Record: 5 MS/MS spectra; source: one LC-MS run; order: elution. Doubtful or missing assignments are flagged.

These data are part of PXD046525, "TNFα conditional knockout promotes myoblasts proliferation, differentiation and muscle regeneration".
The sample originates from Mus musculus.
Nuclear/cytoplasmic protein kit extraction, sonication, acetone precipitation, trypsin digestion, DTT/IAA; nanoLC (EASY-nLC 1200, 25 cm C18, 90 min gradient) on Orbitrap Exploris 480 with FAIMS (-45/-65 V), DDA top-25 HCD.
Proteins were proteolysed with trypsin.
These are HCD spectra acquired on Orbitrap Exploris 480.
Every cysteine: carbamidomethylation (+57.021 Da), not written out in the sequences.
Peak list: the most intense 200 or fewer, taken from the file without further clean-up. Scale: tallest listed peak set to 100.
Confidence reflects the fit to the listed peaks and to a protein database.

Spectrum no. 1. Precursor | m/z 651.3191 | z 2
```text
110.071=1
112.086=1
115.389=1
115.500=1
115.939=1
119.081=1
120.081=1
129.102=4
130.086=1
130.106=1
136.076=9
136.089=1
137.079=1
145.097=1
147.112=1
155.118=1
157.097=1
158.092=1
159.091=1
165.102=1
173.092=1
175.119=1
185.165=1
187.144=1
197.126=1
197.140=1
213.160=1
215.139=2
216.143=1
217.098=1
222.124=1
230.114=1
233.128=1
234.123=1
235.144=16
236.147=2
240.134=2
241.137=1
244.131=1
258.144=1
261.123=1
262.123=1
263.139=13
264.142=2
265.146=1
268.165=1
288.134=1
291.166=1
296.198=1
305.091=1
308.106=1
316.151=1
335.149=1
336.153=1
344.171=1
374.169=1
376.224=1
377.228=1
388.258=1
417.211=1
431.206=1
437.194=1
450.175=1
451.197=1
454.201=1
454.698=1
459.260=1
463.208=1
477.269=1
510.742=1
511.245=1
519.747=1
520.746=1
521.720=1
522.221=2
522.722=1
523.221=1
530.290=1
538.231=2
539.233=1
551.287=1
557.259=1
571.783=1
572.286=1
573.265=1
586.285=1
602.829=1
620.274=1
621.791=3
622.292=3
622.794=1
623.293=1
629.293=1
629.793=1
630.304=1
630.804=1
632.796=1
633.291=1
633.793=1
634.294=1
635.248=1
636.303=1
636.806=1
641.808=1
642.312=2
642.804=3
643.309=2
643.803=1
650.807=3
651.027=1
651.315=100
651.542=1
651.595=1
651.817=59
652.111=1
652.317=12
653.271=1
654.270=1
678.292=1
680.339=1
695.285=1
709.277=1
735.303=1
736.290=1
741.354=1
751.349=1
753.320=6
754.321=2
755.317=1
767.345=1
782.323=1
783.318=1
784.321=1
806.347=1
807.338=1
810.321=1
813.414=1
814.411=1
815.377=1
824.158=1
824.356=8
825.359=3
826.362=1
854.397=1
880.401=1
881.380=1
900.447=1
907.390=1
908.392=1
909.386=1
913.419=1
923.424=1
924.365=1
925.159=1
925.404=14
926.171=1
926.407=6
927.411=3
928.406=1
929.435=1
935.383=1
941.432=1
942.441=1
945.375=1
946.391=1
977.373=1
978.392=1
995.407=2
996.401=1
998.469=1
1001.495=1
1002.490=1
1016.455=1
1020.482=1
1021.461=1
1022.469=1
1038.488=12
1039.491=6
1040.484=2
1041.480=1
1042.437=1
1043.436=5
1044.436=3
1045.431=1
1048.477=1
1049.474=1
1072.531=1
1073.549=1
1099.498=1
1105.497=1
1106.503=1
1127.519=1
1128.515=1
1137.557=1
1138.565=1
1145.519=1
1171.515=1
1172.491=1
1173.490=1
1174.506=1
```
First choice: YVITATNSCGSK at M+1 - 90%
Observed mass: 1300.624 Da (M+1 peak)
Peak annotations:
ion	m/z
y1-H2O	129.102
y1-NH3	130.086
y1-H2O 13C	130.106
Y immonium	136.076
Y immonium 13C	137.079
internal-TA-CO	145.097
y1	147.112
internal-TA	173.092
internal-VI-CO	185.165
internal-IT-CO	187.144
internal-VI	213.160
internal-IT	215.139
internal-IT 13C	216.143
a2	235.144
a2 13C	236.147
b2	263.139
b2 13C	264.142
b2 13C2	265.146
y3	291.166
internal-SCG	305.091
internal-ATNS	374.169
b3	376.224
b3 13C	377.228
y4	451.197
y9-H2O(2+)	454.201
b4-H2O	459.260
y9(2+)	463.208
b4	477.269
y10-H2O(2+)	510.742
y10-H2O(2+) 13C	511.245
y10(2+)	519.747
y5	538.231
y5 13C	539.233
y6-NH3	635.248
precursor-H2O(2+)	641.808
precursor-H2O(2+) 13C	642.312
y7-H2O	735.303
y7-NH3	736.290
y7	753.320
y7 13C	754.321
y8-H2O	806.347
y8	824.356
y8 13C	825.359
y8 13C2	826.362
y9-H2O	907.390
y9-H2O 13C	908.392
y9	925.404
y9 13C	926.407
y9 13C2	927.411
y9 13C3	928.406
y10-H2O	1020.482
y10-NH3	1021.461
y10-NH3 13C	1022.469
y10	1038.488
y10 13C	1039.491
y11	1137.557
y11 13C	1138.565
Probably mixed in: FCANTCVDCR, charge 2, m/z 651.76; its peaks: y1 175.119, b2 308.106, y2 335.149, y3 450.175, y5 709.277, y6 810.321, y7 924.365, y8 995.407

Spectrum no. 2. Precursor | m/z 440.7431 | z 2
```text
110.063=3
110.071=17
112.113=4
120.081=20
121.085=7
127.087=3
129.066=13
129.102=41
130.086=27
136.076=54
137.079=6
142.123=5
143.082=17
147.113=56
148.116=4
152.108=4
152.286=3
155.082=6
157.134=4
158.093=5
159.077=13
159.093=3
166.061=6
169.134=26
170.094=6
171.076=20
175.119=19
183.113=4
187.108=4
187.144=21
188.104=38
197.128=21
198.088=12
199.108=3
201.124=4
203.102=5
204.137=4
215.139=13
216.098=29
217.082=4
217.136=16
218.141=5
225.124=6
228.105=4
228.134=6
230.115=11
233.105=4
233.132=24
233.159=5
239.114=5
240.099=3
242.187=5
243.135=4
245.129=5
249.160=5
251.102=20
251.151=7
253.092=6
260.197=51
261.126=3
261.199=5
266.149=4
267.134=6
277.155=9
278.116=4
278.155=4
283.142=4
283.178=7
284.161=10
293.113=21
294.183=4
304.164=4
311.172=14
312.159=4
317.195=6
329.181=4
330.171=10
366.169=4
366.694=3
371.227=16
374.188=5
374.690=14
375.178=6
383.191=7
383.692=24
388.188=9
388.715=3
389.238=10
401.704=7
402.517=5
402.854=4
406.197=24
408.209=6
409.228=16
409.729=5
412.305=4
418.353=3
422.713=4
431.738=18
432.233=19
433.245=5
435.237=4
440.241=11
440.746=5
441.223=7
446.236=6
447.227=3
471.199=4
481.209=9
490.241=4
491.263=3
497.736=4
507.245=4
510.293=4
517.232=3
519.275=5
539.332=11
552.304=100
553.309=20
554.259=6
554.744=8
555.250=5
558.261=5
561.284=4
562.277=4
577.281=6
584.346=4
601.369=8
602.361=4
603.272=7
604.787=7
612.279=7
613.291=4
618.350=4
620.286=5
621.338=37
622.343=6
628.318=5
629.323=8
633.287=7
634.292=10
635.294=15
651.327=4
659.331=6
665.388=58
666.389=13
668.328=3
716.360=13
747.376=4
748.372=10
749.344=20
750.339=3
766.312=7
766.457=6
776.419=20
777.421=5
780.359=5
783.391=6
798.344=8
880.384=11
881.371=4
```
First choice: NTIYEIK - 85%
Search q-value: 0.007
Observed mass: 879.472 Da
Peak annotations:
ion	m/z
y1-H2O	129.102
y1-NH3	130.086
Y immonium	136.076
Y immonium 13C	137.079
y1	147.113
y1 13C	148.116
a2	188.104
b2-H2O	198.088
b2	216.098
y2-H2O	242.187
y2	260.197
y2 13C	261.199
b3-H2O	311.172
b3-NH3	312.159
b3	329.181
y3-H2O	371.227
internal-IYE-H2O	388.188
y3	389.238
internal-IYE	406.197
precursor-H2O(2+)	431.738
precursor-NH3(2+)	432.233
precursor(2+)	440.746
internal-TIYE	507.245
y4	552.304
y4 13C	553.309
b5-H2O	603.272
y5	665.388
y5 13C	666.389
b6-H2O	716.360

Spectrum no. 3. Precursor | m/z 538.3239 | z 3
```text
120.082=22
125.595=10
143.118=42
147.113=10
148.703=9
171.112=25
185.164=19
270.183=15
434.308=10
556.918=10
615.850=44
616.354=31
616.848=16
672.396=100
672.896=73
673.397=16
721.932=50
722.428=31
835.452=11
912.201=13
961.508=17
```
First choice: GLVLLRPPTSLQYR - 90%
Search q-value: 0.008
Observed mass: 1611.950 Da
Peak annotations:
ion	m/z
a2	143.118
b2	171.112
b3	270.183
y10(2+)	615.850
y10(2+) 13C	616.354
y11(2+)	672.396
y11(2+) 13C	672.896
y11(2+) 13C2	673.397
y12(2+)	721.932
y12(2+) 13C	722.428
y8	961.508

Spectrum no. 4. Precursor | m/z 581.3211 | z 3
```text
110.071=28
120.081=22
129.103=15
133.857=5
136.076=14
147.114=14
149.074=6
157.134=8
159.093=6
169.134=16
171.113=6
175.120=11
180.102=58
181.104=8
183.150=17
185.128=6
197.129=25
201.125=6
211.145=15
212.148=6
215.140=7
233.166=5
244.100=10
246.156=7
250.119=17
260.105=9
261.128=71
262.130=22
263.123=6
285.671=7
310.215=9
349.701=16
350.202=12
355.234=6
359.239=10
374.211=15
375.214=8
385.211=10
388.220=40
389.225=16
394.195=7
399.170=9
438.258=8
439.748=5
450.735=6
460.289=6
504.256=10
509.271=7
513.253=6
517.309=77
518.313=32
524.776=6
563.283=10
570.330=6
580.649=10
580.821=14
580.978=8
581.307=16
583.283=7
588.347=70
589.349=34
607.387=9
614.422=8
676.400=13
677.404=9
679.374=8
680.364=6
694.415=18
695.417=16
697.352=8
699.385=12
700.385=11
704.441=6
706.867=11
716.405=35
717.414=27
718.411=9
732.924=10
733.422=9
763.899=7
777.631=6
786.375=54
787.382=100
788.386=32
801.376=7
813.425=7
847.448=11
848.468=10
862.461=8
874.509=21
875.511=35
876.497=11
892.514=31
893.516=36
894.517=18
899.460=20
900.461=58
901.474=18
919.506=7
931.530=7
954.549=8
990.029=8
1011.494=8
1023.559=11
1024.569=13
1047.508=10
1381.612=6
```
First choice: no confident match
Observed mass: 1740.941 Da
A peptide near this m/z would explain some peaks: VPLPSLSPTMQAGTIAR, charge 3, m/z 580.32; its peaks: y1 175.120, b2 197.129, y2 246.156, b3 310.215, y3 359.239, y4 460.289, y5 517.309, y6 588.347, b7 694.415, y7 716.405, y8 847.448, b9 892.514, b10 1023.559

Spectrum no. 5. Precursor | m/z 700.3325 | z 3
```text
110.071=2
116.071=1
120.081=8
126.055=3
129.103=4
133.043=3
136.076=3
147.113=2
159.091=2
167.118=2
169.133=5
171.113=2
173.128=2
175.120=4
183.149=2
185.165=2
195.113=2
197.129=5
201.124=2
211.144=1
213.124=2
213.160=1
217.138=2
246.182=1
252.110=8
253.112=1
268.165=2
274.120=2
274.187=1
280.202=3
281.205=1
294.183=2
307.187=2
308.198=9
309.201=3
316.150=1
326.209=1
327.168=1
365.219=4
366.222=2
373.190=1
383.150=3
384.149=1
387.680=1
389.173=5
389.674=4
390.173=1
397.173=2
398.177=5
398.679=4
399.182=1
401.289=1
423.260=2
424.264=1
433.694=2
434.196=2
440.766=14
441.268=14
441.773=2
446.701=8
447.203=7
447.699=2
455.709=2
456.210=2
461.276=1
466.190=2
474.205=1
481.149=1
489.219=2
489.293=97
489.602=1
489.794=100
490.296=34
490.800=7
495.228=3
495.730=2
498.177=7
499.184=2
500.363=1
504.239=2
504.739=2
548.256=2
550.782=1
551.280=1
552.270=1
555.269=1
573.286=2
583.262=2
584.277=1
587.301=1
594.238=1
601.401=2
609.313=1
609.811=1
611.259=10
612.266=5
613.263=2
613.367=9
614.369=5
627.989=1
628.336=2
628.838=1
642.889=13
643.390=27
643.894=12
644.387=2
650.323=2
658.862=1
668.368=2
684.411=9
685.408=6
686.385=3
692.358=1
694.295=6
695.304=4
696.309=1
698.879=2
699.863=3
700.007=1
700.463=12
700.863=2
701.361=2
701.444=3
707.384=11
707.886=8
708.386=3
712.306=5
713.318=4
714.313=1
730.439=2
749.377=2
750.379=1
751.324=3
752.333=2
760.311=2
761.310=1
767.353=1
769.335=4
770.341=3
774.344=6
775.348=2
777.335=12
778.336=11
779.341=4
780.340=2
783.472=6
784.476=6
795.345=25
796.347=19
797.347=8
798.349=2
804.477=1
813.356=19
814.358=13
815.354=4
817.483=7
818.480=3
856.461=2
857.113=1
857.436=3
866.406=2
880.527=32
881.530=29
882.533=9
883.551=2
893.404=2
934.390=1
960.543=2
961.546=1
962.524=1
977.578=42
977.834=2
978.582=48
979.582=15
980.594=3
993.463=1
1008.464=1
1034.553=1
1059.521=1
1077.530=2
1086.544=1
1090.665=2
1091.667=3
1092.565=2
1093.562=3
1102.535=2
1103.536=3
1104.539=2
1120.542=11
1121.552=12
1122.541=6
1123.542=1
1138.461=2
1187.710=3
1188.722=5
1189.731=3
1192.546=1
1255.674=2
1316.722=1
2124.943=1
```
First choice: VICVNYLVGFCPEGPSCK - 30%
Observed mass: 2097.976 Da
Peak annotations:
ion	m/z
F immonium	120.081
y1-H2O	129.103
C(cam) immonium	133.043
Y immonium	136.076
y1	147.113
a2	185.165
b2	213.160
b3	373.190
y7(2+)	387.680
y4-NH3	474.205
y5	548.256
y7	774.344
y7 13C	775.348
y10	1138.461
Probably mixed in: NHMDITTPPLPPVAPEVLR, charge 3, m/z 699.71; its peaks: y1 175.120, b2 252.110, b3 383.150, b4 498.177, b5 611.259, y5 613.367, b6 712.306, y7 783.472, b7 813.356, y8 880.527, y9 977.578, y10 1090.665, b10 1120.542, y11 1187.710